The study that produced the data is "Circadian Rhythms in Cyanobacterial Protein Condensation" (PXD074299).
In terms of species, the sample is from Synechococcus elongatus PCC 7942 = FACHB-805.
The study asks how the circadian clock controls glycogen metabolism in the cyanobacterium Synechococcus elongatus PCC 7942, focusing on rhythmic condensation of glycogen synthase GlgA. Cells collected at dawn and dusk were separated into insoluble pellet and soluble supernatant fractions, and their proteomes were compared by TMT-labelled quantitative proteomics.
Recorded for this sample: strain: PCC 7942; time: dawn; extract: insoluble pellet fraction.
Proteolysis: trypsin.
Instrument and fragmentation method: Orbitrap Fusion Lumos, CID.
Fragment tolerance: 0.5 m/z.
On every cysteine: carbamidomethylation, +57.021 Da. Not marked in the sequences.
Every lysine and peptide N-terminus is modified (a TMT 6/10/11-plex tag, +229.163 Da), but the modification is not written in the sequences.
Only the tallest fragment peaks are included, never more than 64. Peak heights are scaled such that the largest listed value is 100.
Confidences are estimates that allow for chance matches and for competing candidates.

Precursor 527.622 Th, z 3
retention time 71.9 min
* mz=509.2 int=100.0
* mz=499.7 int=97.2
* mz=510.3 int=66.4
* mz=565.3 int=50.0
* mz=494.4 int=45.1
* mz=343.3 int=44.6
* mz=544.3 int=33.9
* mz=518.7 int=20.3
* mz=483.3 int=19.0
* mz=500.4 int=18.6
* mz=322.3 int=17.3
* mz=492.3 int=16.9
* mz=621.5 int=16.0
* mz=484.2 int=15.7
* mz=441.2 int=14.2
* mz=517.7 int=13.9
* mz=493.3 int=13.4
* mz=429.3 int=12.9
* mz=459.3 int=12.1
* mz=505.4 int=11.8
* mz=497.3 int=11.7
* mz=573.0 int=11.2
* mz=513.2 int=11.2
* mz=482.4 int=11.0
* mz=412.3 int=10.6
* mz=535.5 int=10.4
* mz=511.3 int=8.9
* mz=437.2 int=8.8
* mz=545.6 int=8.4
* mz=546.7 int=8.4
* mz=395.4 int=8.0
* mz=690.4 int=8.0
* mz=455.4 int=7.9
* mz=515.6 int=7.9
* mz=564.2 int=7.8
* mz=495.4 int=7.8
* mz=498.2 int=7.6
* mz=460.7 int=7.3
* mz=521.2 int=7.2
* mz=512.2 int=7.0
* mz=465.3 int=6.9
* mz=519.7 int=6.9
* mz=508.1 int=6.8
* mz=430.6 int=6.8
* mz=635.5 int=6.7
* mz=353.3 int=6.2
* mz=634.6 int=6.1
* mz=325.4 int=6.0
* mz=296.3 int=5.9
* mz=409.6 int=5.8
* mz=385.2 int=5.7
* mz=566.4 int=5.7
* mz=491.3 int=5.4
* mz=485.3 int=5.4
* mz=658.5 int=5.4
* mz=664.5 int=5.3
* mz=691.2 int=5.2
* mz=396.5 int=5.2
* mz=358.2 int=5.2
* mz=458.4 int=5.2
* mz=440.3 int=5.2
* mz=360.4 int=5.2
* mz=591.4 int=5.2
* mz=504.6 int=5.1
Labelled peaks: {"y(2)": 322.3, "y(3)": 437.2, "y(4)": 494.4, "y(5)": 565.3, "y(6)": 664.5, "b(4)": 658.5, "b(7)^2": 459.3, "b(8)^2": 509.2, "b(9)^2": 544.3, "b(10)^2": 573.0, "b(9)-H2O^2": 535.5, "b(11)-H2O^2": 621.5, "y(4) 13C": 495.4, "y(5) 13C": 566.4}
Best candidate: VSIESATVAGDFR (good, 90%)
Calculated mass: 1579.8409 Da | Share of listed intensity explained: 34% | Backbone bonds with an ion: 6 of 12 | Protein match: Modulator of DNA gyrase (Synpcc7942_1289, Q31NQ0) | Protein positions: 400-412 | Protein's organism: Synechococcus elongatus